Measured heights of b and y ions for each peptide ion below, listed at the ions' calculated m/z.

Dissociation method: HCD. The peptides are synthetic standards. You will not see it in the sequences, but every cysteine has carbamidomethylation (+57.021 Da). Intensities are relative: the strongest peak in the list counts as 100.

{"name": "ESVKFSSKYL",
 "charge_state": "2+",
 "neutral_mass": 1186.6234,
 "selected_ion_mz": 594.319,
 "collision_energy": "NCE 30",
 "peaks": [[132.102, 8, "y1"], [217.082, 25, "b2"], [295.165, 100, "y2"], [316.150, 9, "b3"], [423.260, 6, "y3"], [436.747, 18, "y7^2"], [444.245, 13, "b4"], [486.282, 16, "y8^2"], [510.292, 9, "y4"], [528.772, 68, "b9^2"], [529.798, 20, "y9^2"], [591.314, 23, "b5"], [597.324, 21, "y5"], [678.346, 14, "b6"], [744.393, 45, "y6"], [765.378, 13, "b7"], [872.488, 33, "y7"], [893.473, 62, "b8"], [971.556, 7, "y8"], [1056.536, 7, "b9"]]}

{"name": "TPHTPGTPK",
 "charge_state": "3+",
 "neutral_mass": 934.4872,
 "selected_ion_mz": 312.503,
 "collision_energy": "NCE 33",
 "peaks": [[147.113, 26, "y1"], [168.587, 3, "b3^2"], [199.108, 7, "b2"], [244.166, 100, "y2"], [250.147, 6, "y5^2"], [336.167, 26, "b3"], [345.213, 7, "y3"], [369.201, 6, "y7^2"], [402.235, 4, "y4"], [437.214, 3, "b4"], [499.287, 22, "y5"], [591.289, 5, "b6"], [600.335, 11, "y6"], [737.394, 3, "y7"]]}

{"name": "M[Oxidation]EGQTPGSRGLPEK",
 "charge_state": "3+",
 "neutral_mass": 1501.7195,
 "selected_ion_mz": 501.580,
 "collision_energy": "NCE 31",
 "peaks": [[147.113, 38, "y1"], [276.155, 3, "y2"], [277.085, 17, "b2"], [334.107, 5, "b3"], [373.208, 22, "y3"], [422.238, 4, "y8^2"], [470.764, 100, "y9^2"], [521.288, 35, "y10^2"], [543.314, 1, "y5"], [563.213, 2, "b5"], [565.767, 9, "b11^2"], [585.317, 8, "y11^2"], [613.828, 100, "y12^2"], [614.293, 2, "b12^2"], [678.349, 19, "y13^2"], [678.814, 11, "b13^2"], [843.468, 3, "y8"], [940.521, 23, "y9"], [1041.569, 4, "y10"]]}

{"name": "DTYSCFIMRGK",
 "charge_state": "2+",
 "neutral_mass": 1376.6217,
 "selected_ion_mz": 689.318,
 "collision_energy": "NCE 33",
 "peaks": [[147.113, 7, "y1"], [204.134, 9, "y2"], [217.082, 29, "b2"], [360.235, 18, "y3"], [380.145, 9, "b3"], [456.233, 15, "y7^2"], [467.177, 8, "b4"], [491.276, 37, "y4"], [499.749, 26, "y8^2"], [581.281, 36, "y9^2"], [604.360, 36, "y5"], [627.208, 2, "b5"], [631.805, 13, "y10^2"], [751.428, 53, "y6"], [774.276, 3, "b6"], [911.459, 56, "y7"], [998.491, 100, "y8"], [1161.554, 27, "y9"], [1174.502, 4, "b9"], [1231.523, 2, "b10"]]}

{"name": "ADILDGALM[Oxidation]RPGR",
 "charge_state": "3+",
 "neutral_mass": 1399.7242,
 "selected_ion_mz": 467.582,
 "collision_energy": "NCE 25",
 "peaks": [[187.071, 7, "b2"], [300.155, 14, "b3"], [329.193, 1, "y3"], [373.211, 1, "y6^2"], [408.729, 1, "y7^2"], [413.239, 2, "b4"], [437.240, 29, "y8^2"], [494.753, 78, "y9^2"], [551.295, 100, "y10^2"], [607.837, 35, "y11^2"], [665.351, 13, "y12^2"]]}

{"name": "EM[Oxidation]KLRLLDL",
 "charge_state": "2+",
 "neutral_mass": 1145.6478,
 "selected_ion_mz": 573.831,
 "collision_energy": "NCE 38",
 "peaks": [[132.102, 38, "y1"], [247.129, 47, "y2"], [277.085, 7, "b2"], [337.686, 4, "b5^2"], [360.213, 4, "y3"], [394.228, 3, "b6^2"], [435.792, 12, "y7^2"], [508.284, 7, "b8^2"], [509.310, 6, "y8^2"], [629.398, 64, "y5"], [674.365, 6, "b5"], [742.482, 96, "y6"], [787.449, 5, "b6"], [870.577, 100, "y7"], [900.534, 2, "b7"], [1015.560, 3, "b8"]]}

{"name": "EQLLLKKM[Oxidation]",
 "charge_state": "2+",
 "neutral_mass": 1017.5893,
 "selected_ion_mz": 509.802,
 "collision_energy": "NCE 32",
 "peaks": [[166.053, 83, "y1"], [258.108, 82, "b2"], [294.148, 75, "y2"], [324.709, 11, "y5^2"], [371.193, 25, "b3"], [381.251, 15, "y6^2"], [422.243, 77, "y3"], [427.279, 3, "b7^2"], [445.281, 4, "y7^2"], [484.277, 9, "b4"], [535.327, 100, "y4"], [648.411, 81, "y5"], [761.495, 70, "y6"], [853.551, 5, "b7"]]}

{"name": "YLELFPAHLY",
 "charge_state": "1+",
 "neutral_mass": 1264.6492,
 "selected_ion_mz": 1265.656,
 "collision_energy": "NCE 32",
 "peaks": [[277.155, 45, "b2"], [295.165, 7, "y2"], [406.197, 76, "b3"], [432.224, 69, "y3"], [503.261, 15, "y4"], [519.281, 27, "b4"], [600.314, 100, "y5"], [666.350, 11, "b5"], [747.382, 26, "y6"], [971.499, 31, "b8"], [1084.583, 16, "b9"]]}

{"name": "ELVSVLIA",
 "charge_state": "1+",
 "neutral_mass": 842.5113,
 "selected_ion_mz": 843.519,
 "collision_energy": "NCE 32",
 "peaks": [[243.134, 100, "b2"], [342.202, 70, "b3"], [429.234, 84, "b4"], [528.303, 55, "b5"], [641.387, 27, "b6"]]}

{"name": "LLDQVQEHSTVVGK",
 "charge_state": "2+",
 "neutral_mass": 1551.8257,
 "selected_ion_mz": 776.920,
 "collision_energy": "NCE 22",
 "peaks": [[147.113, 12, "y1"], [204.134, 58, "y2"], [227.175, 10, "b2"], [303.203, 36, "y3"], [402.271, 12, "y4"], [470.261, 13, "b4"], [503.319, 8, "y5"], [569.329, 23, "b5"], [590.351, 10, "y6"], [606.323, 71, "y11^2"], [663.836, 100, "y12^2"], [675.357, 9, "b12^2"], [720.378, 14, "y13^2"], [727.410, 25, "y7"], [856.452, 19, "y8"], [963.489, 8, "b8"], [984.511, 55, "y9"], [1050.521, 9, "b9"], [1083.579, 31, "y10"], [1151.569, 7, "b10"], [1211.638, 7, "y11"], [1326.665, 17, "y12"], [1349.706, 58, "b12"]]}